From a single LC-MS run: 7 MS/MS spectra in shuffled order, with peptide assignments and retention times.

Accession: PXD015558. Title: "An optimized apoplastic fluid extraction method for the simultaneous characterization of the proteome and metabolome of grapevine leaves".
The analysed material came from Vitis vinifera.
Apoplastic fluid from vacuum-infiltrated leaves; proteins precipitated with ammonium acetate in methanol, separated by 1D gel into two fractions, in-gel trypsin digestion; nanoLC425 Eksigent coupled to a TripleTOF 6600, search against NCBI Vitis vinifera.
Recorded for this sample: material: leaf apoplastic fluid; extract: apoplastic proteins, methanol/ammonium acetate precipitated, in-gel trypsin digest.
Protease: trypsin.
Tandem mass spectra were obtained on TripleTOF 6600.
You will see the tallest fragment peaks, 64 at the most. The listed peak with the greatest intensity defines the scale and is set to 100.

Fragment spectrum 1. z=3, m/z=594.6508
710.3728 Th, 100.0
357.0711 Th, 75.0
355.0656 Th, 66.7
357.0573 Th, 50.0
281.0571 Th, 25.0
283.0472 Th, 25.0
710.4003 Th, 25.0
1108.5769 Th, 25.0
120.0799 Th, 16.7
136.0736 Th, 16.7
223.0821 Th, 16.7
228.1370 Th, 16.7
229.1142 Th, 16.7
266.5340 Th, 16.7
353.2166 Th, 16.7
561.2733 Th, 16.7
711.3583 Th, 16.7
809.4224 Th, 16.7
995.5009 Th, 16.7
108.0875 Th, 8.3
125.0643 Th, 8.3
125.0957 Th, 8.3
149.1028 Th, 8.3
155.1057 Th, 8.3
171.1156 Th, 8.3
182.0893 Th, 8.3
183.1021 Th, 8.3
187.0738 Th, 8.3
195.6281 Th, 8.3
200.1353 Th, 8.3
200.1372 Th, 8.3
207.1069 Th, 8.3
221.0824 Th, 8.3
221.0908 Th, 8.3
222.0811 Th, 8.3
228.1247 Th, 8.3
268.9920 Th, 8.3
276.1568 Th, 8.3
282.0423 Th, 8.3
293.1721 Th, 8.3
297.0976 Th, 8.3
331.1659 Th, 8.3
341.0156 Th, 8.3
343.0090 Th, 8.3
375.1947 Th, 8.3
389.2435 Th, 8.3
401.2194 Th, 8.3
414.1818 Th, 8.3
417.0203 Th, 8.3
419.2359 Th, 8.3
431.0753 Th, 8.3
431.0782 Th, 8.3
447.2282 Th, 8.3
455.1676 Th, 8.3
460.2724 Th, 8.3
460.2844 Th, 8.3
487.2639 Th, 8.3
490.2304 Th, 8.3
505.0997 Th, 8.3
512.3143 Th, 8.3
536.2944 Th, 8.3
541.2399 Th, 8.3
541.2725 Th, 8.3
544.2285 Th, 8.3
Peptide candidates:
#1 NLFDAILDAVYSALEK, probability 0.99
Explained peaks:
* 710.3728 = y6
* 1108.5769 = y10
* 120.0799 = imm(F)
* 136.0736 = imm(Y)
* 228.1370 = b2
* 561.2733 = b5
* 809.4224 = y7
* 995.5009 = y9
* 200.1372 = a2
* 276.1568 = y2
* 375.1947 = b3
* 389.2435 = y3
* 447.2282 = LFDA internal
* 460.2724 = y4
* 490.2304 = b4
* 544.2285 = b5-NH3
RT: 80.0 min

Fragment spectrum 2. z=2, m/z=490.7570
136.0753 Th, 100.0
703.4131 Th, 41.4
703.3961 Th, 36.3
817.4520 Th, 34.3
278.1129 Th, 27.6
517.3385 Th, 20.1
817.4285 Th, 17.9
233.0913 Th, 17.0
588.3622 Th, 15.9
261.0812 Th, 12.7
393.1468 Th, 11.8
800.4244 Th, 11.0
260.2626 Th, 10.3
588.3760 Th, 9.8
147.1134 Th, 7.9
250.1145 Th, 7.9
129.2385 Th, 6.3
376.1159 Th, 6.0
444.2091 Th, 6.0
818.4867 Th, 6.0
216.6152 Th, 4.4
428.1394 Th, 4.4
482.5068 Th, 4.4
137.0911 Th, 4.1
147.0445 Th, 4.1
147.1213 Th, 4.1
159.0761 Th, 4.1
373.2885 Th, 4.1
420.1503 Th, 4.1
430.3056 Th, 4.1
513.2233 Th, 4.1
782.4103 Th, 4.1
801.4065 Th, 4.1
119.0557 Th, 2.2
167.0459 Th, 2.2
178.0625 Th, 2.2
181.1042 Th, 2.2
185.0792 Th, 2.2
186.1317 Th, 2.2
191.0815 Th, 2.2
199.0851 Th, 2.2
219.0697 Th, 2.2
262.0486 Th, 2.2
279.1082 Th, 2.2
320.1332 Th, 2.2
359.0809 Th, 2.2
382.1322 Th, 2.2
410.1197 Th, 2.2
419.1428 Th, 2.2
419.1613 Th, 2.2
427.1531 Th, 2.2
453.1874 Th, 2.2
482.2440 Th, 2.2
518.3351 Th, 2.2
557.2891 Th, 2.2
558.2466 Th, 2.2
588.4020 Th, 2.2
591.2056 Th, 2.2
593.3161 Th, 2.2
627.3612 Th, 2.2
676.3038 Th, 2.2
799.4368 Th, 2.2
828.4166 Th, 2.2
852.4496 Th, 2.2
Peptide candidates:
#1 YNDASGILK, probability 0.99
Explained peaks:
* 136.0753 = imm(Y)
* 703.3961 = y7
* 817.4520 = y8
* 278.1129 = b2
* 517.3385 = y5
* 261.0812 = b2-NH3
* 393.1468 = b3
* 800.4244 = y8-NH3
* 588.3760 = y6
* 147.1134 = y1
* 250.1145 = a2
* 376.1159 = b3-NH3
* 159.0761 = AS internal
* 373.2885 = y3
* 430.3056 = y4
* 482.2440 = prec-NH3++
* 518.3351 = y5 isotope
* 591.2056 = b6-NH3
* 799.4368 = y8-H2O
RT: 25.7 min

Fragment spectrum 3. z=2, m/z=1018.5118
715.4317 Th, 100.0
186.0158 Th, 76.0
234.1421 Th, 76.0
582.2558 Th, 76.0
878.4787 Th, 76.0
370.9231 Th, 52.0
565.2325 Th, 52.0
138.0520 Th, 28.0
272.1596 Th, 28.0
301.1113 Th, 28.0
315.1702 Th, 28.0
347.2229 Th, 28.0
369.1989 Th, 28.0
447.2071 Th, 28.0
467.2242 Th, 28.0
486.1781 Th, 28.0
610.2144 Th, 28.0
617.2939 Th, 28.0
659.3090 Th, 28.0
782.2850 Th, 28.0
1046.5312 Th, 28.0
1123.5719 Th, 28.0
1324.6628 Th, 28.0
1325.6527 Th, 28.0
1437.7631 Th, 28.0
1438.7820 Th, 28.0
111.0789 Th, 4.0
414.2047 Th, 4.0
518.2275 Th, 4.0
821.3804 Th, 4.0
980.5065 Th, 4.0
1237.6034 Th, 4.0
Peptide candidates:
#1 NANADLISNMNYPSIAISK, probability 0.99
Explained peaks:
* 715.4317 = y7
* 234.1421 = y2
* 582.2558 = b6-NH3
* 878.4787 = y8
* 272.1596 = SIA internal
* 301.1113 = NAD internal
* 347.2229 = y3
* 486.1781 = b5
* 1123.5719 = y10
* 1324.6628 = y12
* 1325.6527 = y12 isotope
* 1437.7631 = y13
* 1438.7820 = y13 isotope
* 1237.6034 = y11
RT: 48.6 min

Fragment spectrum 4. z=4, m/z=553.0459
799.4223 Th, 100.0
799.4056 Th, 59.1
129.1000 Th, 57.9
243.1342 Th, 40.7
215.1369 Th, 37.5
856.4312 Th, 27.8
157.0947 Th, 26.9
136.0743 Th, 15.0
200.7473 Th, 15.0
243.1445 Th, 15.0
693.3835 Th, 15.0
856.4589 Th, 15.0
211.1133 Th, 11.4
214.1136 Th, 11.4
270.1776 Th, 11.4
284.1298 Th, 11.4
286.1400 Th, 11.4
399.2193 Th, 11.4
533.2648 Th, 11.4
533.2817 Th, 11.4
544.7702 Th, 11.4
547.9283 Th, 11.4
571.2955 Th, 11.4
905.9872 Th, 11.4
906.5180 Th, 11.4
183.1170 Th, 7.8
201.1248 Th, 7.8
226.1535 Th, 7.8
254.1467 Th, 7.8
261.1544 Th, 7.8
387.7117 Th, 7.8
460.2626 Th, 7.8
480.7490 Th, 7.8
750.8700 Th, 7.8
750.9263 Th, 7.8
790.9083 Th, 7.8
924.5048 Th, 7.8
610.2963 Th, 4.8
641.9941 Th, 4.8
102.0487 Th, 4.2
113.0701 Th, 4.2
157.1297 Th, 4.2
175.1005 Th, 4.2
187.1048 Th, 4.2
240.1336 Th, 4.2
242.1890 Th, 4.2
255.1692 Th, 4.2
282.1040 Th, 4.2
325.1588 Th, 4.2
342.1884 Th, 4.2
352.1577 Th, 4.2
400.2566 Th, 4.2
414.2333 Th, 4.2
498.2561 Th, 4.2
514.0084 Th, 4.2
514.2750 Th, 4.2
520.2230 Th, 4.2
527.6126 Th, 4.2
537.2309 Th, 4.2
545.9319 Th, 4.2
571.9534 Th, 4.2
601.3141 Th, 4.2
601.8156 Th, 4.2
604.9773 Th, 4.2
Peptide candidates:
#1 GVIEVNPDALLQADKADRER, probability 0.99
Explained peaks:
* 799.4223 = y14++
* 129.1000 = a2
* 243.1342 = IE internal
* 215.1369 = IE-CO internal
* 856.4312 = y15++
* 157.0947 = b2
* 693.3835 = y12++
* 214.1136 = VN internal
* 270.1776 = b3
* 286.1400 = y2-H2O
* 399.2193 = b4
* 533.2817 = y14+++
* 544.7702 = y9++
* 571.2955 = y15+++
* 905.9872 = y16++
* 387.7117 = y6++
* 460.2626 = y3
* 480.7490 = y8++
* 750.8700 = y13++
* 790.9083 = y14-NH3++
* 242.1890 = a3
* 601.3141 = y10++
* 601.8156 = y10++ isotope
RT: 40.9 min

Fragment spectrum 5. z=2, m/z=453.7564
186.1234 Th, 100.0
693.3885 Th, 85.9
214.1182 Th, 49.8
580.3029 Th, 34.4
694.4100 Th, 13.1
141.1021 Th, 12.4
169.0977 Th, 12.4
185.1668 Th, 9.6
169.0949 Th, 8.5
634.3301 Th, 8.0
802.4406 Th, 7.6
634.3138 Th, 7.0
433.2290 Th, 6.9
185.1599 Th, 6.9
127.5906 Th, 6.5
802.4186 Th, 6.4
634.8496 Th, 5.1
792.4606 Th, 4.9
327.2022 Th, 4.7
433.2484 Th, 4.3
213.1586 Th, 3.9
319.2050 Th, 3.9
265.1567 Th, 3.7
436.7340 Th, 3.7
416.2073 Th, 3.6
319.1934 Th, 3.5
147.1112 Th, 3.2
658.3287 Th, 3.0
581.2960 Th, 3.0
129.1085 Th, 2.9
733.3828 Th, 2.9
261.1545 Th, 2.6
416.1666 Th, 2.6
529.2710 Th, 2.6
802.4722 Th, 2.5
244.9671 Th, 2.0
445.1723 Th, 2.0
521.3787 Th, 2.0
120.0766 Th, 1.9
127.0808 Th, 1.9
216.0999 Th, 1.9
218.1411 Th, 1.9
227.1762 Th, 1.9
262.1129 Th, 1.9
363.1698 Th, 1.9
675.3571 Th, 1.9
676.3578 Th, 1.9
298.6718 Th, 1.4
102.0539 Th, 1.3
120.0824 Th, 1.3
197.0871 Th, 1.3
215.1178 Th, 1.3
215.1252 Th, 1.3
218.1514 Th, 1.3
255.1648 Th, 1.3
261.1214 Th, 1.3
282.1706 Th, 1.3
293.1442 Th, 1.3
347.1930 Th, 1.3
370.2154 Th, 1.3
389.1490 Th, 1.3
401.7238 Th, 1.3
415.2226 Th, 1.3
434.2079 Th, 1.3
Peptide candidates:
#1 NVIFNTAK, probability 0.99
Explained peaks:
* 186.1234 = a2
* 693.3885 = y6
* 214.1182 = b2
* 580.3029 = y5
* 185.1668 = VI-CO internal
* 792.4606 = y7
* 327.2022 = b3
* 433.2484 = y4
* 213.1586 = VI internal
* 416.2073 = y4-NH3
* 319.1934 = y3
* 147.1112 = y1
* 261.1545 = IF internal
* 216.0999 = NT internal
* 262.1129 = FN internal
* 363.1698 = FNT internal
* 675.3571 = y6-H2O
* 676.3578 = y6-NH3
* 120.0824 = imm(F)
* 197.0871 = b2-NH3
* 215.1178 = b2 isotope
* 215.1252 = b2 isotope
* 218.1514 = y2
* 347.1930 = y6++
* 415.2226 = y4-H2O
* 434.2079 = FNTA internal
RT: 25.4 min

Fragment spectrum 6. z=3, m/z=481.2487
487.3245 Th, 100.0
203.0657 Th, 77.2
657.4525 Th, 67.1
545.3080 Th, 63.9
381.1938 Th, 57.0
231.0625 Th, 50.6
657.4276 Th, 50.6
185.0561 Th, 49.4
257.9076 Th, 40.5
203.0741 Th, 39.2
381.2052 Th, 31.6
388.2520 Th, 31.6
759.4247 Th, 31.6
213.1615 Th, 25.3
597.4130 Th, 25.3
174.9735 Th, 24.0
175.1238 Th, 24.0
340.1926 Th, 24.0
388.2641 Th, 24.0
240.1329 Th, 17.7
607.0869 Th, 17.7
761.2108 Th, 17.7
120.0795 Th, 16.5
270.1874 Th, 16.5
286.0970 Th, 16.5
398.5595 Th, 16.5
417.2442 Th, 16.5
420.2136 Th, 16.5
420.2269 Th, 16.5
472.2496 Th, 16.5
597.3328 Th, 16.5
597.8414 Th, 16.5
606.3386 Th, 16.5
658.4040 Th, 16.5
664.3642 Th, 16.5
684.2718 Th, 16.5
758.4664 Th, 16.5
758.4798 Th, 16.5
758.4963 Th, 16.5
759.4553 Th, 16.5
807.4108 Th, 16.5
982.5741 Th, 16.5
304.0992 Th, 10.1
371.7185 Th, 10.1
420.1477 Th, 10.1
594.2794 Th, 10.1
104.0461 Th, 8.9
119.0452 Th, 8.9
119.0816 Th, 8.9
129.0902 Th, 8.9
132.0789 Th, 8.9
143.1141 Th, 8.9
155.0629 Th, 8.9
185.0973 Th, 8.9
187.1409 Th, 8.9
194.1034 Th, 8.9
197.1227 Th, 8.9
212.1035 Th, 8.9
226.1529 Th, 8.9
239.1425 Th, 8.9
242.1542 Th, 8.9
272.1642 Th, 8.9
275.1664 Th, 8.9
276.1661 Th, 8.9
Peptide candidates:
#1 DDPNQNTGIVIQK, probability 0.99
Explained peaks:
* 487.3245 = y4
* 203.0657 = a2
* 231.0625 = b2
* 657.4276 = y6
* 388.2520 = y3
* 597.3328 = y11-H2O++
* 597.8414 = y11-NH3++
* 606.3386 = y11++
* 684.2718 = b6
* 758.4798 = y7
* 982.5741 = y9-H2O
* 272.1642 = TGI internal
* 275.1664 = y2
RT: 25.5 min

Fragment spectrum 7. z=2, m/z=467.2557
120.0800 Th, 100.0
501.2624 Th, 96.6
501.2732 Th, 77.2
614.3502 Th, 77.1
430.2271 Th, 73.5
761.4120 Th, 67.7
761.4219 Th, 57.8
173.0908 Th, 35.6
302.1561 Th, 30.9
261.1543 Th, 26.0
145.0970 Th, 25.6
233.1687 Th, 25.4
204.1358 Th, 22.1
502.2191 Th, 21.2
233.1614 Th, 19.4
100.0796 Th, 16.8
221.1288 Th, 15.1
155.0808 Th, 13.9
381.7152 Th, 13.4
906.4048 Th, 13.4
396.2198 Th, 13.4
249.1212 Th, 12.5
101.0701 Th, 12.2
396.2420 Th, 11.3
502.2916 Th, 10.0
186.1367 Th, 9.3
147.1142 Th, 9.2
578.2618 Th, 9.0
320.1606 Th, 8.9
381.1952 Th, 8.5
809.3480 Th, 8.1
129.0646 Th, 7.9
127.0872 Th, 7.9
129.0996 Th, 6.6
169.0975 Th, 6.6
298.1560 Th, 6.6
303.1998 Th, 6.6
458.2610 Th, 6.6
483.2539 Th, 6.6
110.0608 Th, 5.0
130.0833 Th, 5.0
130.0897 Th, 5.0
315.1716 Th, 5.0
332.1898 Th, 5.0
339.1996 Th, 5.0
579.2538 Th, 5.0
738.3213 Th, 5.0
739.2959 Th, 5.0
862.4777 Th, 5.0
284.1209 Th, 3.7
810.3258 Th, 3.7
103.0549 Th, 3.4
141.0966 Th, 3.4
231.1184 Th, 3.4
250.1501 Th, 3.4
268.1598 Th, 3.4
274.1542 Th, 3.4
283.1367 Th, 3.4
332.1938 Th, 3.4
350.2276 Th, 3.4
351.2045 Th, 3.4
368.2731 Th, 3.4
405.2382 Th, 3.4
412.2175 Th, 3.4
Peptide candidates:
#1 ATFLAPEGK, probability 0.99
Explained peaks:
* 120.0800 = imm(F)
* 501.2624 = y5
* 614.3502 = y6
* 430.2271 = y4
* 761.4219 = y7
* 173.0908 = b2
* 302.1561 = b3-H2O
* 145.0970 = a2
* 204.1358 = y2
* 221.1288 = TF-CO internal
* 155.0808 = b2-H2O
* 249.1212 = TF internal
* 147.1142 = y1
* 320.1606 = b3
* 129.0996 = y1-H2O
* 169.0975 = AP internal
* 458.2610 = prec-H2O++
* 483.2539 = y5-H2O
* 130.0833 = y1-NH3
* 315.1716 = y3-H2O
* 862.4777 = y8
* 284.1209 = PEG internal
* 332.1938 = FLA internal
* 412.2175 = y4-H2O
RT: 26.4 min